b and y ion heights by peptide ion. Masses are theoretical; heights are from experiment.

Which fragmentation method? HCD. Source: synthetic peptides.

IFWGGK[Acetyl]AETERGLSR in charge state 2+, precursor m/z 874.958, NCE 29
175.12 52 (y1)
261.16 58 (b2)
409.73 14 (y7^2+)
432.26 64 (y4)
588.36 44 (y5)
623.33 15 (y11^2+)
651.84 21 (y12^2+)
731.39 13 (b6)
744.88 79 (y13^2+)
818.42 100 (y14^2+)
1302.68 20 (y12)
1317.66 18 (b11)

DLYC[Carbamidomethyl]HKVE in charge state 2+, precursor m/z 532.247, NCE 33
148.06 46 (y1)
229.12 72 (b2)
247.13 23 (y2)
256.64 2 (y4^2+)
336.66 18 (y5^2+)
375.22 47 (y3)
392.18 12 (b3)
409.19 11 (b6^2+)
418.19 100 (y6^2+)
458.72 21 (b7^2+)
474.73 32 (y7^2+)
512.28 55 (y4)
552.21 2 (b4)
672.31 58 (y5)
817.37 31 (b6)
835.38 54 (y6)
916.43 5 (b7)

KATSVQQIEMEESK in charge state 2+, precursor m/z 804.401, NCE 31
147.11 29 (y1)
200.14 29 (b2)
234.14 100 (y2)
301.19 20 (b3)
363.19 30 (y3)
388.22 5 (b4)
487.29 35 (b5)
492.23 34 (y4)
615.35 16 (b6)
623.27 56 (y5)
743.40 22 (b7)
752.31 67 (y6)
856.49 33 (b8)
865.40 44 (y7)
985.53 43 (b9)
993.46 46 (y8)
1116.57 23 (b10)
1121.51 75 (y9)
1220.58 27 (y10)
1245.61 22 (b11)
1307.61 34 (y11)
1374.66 20 (b12)
1408.66 40 (y12)
1461.69 8 (b13)
1479.70 26 (y13)

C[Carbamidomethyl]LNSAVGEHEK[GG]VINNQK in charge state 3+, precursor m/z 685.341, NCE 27
147.11 4 (y1)
274.12 30 (b2)
275.17 2 (y2)
388.16 9 (b3)
475.20 4 (b4)
503.26 7 (y4)
612.33 7 (y9^2+)
616.34 6 (y5)
705.36 20 (y11^2+)
715.41 4 (y6)
754.89 29 (y12^2+)
790.41 20 (y13^2+)
833.93 39 (y14^2+)
890.95 100 (y15^2+)
947.49 8 (y16^2+)
1086.59 4 (y8)

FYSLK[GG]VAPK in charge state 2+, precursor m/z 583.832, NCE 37
147.11 20 (y1)
244.17 83 (y2)
311.14 28 (b2)
315.20 52 (y3)
385.25 10 (y6^2+)
398.17 13 (b3)
414.27 29 (y4)
656.41 26 (y5)
769.49 22 (y6)
856.53 100 (y7)
1019.59 15 (y8)

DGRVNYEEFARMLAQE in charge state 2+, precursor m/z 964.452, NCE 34
148.06 4 (y1)
276.12 4 (y2)
329.16 12 (b3)
669.32 8 (b11^2+)
818.42 4 (y7)
826.90 4 (b14^2+)
834.37 8 (b7)
890.93 12 (b15^2+)
906.94 100 (y15^2+)
963.42 12 (b8)
1094.53 12 (y9)
1110.49 4 (b9)
1223.57 4 (y10)

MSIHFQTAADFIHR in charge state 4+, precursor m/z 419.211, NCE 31
156.59 13 (y2^2+)
175.12 46 (y1)
213.13 10 (y3^2+)
219.08 5 (b2)
286.67 24 (y4^2+)
312.18 100 (y2)
344.18 19 (y5^2+)
379.70 21 (y6^2+)
415.22 8 (y7^2+)
425.26 73 (y3)
448.23 12 (y11^3+)
465.74 4 (y8^2+)
469.22 6 (b4)
514.93 5 (y13^3+)
572.33 76 (y4)
603.31 4 (y10^2+)
616.29 3 (b5)
671.84 9 (y11^2+)
687.36 84 (y5)
744.35 3 (b6)
750.36 2 (b13^2+)
758.39 80 (y6)
829.43 19 (y7)
930.48 15 (y8)
1058.54 3 (y9)
1102.50 4 (b10)

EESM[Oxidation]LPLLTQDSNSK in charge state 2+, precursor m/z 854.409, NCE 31
147.11 2 (y1)
234.14 3 (y2)
259.09 4 (b2)
435.22 7 (y4)
493.16 8 (b4)
550.25 9 (y5)
551.79 6 (y10^2+)
606.24 4 (b5)
608.33 2 (y11^2+)
678.31 8 (y6)
779.35 26 (y7)
892.44 17 (y8)
1005.52 6 (y9)
1102.57 100 (y10)
1215.66 11 (y11)

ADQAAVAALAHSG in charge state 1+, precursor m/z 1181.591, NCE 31
300.13 77 (y3)
315.13 27 (b3)
371.17 59 (y4)
386.17 42 (b4)
457.20 35 (b5)
484.25 37 (y5)
555.29 48 (y6)
556.27 64 (b6)
626.33 65 (y7)
627.31 69 (b7)
698.35 100 (b8)
811.43 72 (b9)
882.47 39 (b10)
1019.53 31 (b11)
1106.56 34 (b12)

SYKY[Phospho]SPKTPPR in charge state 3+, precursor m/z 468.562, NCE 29
175.12 6 (y1)
185.12 4 (y3^2+)
235.64 3 (y4^2+)
251.10 7 (b2)
272.17 6 (y2)
348.21 5 (y6^2+)
369.22 53 (y3)
379.20 3 (b3)
391.73 2 (y7^2+)
467.71 18 (b7^2+)
470.27 49 (y4)
513.24 26 (y8^2+)
518.23 13 (b8^2+)
577.29 100 (y9^2+)
598.37 4 (y5)
622.23 4 (b4)
658.82 6 (y10^2+)
695.42 8 (y6)
709.26 15 (b5)
782.45 5 (y7)
806.31 4 (b6)
934.41 3 (b7)
1025.48 4 (y8)

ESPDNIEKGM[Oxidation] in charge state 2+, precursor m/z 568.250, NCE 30
166.05 3 (y1)
217.08 5 (b2)
223.07 6 (y2)
351.17 9 (y3)
460.21 100 (y8^2+)
480.21 25 (y4)
503.73 6 (y9^2+)
593.30 10 (y5)
707.34 10 (y6)
822.37 8 (y7)
919.42 9 (y8)